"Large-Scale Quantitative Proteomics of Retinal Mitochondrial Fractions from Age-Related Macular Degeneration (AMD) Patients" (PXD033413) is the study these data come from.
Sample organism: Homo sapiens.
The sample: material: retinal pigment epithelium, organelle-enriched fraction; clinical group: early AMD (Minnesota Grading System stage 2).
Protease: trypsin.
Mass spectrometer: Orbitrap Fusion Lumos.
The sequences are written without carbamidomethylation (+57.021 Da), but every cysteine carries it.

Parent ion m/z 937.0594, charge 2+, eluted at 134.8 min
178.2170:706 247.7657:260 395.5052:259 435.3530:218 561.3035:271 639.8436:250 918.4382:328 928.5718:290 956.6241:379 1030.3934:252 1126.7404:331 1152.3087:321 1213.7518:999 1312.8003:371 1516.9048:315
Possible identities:
* GLVSGFVSGITGIVTKPIK, probability 0.90
Molecular formula: C87H149N21O24; Error: -2.2 ppm; Intensity explained: 48%; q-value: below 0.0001; From protein: Intermembrane lipid transfer protein VPS13A (VPS13A, Q96RL7); Position in protein: 2966-2984
Fragment matches: 561.3035 b6, 956.6241 y9, 1126.7404 y11, 1213.7518 y12, 1312.8003 y13, 1516.9048 y15